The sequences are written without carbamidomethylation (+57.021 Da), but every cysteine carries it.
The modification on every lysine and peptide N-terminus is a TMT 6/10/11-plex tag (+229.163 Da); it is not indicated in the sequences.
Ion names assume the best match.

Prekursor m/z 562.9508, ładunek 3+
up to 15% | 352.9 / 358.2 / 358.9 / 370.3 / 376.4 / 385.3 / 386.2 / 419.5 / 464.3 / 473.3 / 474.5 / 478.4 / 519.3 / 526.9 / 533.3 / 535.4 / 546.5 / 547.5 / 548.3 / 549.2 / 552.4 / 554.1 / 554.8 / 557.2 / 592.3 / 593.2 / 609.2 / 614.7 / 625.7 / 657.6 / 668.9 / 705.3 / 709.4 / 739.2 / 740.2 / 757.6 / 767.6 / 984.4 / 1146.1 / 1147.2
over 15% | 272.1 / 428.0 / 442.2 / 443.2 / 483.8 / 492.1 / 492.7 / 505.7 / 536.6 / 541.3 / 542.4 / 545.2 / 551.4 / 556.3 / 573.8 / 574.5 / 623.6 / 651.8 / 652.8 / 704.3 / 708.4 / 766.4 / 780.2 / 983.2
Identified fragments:
m/z 272.1: y2
m/z 385.3: y3
m/z 442.2: y4
m/z 541.3: y5
m/z 704.3: y6
m/z 352.9: y6++
m/z 548.3: y9++
m/z 478.4: b2
m/z 592.3: b3
m/z 739.2: b4
m/z 983.2: b6
m/z 492.1: b6++
m/z 573.8: b7++
m/z 623.6: b8++
m/z 651.8: b9++
m/z 708.4: b10++
m/z 443.2: y4 isotope
m/z 705.3: y6 isotope
m/z 740.2: b4 isotope
m/z 984.4: b6 isotope
Likeliest peptide: TFNM[+15.9949]DEYVGLPR
Estimated probability: 0.99
Chemical formula: C72[13C]4H116N17[15N]O23S | Precursor mass error: +1.2 ppm | Share of listed intensity explained: 50% | Order taken from the database: T1-F2, D5-E6, P11-R12

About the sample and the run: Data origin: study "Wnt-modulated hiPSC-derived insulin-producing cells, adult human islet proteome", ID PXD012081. Derived from Homo sapiens. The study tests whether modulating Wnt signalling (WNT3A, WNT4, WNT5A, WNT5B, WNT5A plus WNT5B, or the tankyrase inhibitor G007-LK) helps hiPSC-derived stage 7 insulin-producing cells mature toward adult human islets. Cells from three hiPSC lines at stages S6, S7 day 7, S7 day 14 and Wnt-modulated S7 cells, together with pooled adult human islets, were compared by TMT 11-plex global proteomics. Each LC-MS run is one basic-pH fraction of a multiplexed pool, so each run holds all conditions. Recorded for this sample: run type: fraction series; material: hiPSC-derived pancreatic endocrine cells and adult pancreatic islets (mixed in TMT pool); extract: basic pH reversed-phase peptide fraction. The peptides result from digestion with trypsin. Spectra were acquired by CID fragmentation; the instrument was Orbitrap Fusion. Fragment tolerance: 0.5 m/z.